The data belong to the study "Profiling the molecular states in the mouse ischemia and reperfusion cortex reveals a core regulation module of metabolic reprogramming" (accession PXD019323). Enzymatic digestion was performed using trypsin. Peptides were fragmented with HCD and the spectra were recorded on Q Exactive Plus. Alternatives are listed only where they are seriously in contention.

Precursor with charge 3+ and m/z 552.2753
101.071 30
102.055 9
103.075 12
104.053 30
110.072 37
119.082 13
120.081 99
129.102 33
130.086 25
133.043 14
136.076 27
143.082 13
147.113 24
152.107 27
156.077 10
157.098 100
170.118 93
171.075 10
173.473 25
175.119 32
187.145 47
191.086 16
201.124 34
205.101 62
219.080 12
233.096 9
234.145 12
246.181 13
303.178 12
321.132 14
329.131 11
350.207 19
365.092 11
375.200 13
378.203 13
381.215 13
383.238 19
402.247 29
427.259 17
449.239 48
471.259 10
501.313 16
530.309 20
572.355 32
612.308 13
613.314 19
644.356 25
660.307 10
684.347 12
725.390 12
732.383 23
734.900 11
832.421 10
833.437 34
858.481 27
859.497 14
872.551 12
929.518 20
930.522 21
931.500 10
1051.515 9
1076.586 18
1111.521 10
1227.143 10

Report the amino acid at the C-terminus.
Lysine, i.e. K.

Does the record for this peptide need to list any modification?
Yes, hydroxyisobutyrylation on K8.

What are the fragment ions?
101.071 imm(Q), 104.053 imm(M), 110.072 imm(H), 120.081 imm(F), 129.102 y(1)-H2O, 130.086 y(1)-NH3, 147.113 y(1), 205.101 a(2), 233.096 b(2), 246.181 y(2), 383.238 y(3), 530.309 y(4), 644.356 y(5), 858.481 y(6), 929.518 y(7), 930.522 y(7) iso1, 1076.586 y(8)

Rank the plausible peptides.
TMQSMFAK[+86.0368]NFHVK
Confidence: 90%
Other contenders: none

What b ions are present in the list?
b2.

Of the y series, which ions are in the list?
y1, y2, y3, y4, y5, y6, y7 and y8.